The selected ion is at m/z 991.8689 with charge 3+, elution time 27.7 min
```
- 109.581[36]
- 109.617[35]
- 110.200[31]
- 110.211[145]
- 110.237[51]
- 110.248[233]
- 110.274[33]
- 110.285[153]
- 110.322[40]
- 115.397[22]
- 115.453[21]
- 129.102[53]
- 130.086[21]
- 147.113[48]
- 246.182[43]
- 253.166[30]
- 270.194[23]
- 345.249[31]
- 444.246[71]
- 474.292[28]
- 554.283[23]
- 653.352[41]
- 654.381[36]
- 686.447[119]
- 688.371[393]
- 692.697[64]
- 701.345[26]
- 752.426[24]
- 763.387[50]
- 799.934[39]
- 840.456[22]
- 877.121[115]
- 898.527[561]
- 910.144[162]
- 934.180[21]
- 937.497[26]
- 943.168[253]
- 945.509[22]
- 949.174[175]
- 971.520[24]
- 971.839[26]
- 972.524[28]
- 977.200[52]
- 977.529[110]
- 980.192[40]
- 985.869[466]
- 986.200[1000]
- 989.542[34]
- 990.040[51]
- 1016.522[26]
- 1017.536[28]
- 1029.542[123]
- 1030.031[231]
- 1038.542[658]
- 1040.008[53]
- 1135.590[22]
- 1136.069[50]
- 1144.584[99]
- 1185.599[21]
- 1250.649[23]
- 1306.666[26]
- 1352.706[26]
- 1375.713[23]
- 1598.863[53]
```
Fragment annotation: {"129.102": "y1-H2O", "130.086": "y1-NH3", "147.113": "y1", "246.182": "y2", "253.166": "b2-NH3", "270.194": "b2", "345.249": "y3", "474.292": "y4", "554.283": "internal PDVIE", "653.352": "internal PDVIEV", "686.447": "y6", "688.371": "b11 2+", "799.934": "y15 2+", "898.527": "y8", "945.509": "b16 2+", "985.869": "parent-H2O 3+", "986.200": "parent-NH3 3+", "1029.542": "b18-H2O 2+", "1030.031": "b18-NH3 2+", "1038.542": "b18 2+", "1136.069": "b20-NH3 2+", "1144.584": "b20 2+", "1185.599": "b21-NH3 2+", "1250.649": "b22 2+", "1306.666": "b23-NH3 2+", "1352.706": "y24 2+", "1598.863": "y15"}
Call: LREITTIYRNDGVAMRADPDVIEVVK
Estimated confidence: fairly high, 90%
Mods: none | Elemental formula: C129H217N37O41S | Precursor mass error: +3.2 ppm | Backbone bonds with an ion: 9 of 25 | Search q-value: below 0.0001 | Protein's organism: Methanococcus maripaludis | Precursor neutral mass: 2972.585 Da

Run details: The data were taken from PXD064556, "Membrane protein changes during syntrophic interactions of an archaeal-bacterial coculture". Species in the dataset: Nitratidesulfovibrio vulgaris str. Hildenborough and Methanococcus maripaludis S2. Sample details: treatment: monoculture; material: whole cells; medium: CCMA medium, anaerobic, 37 °C; time: stationary phase. Protease used: trypsin. Acquisition details: instrument Orbitrap Exploris 480, fragmentation HCD.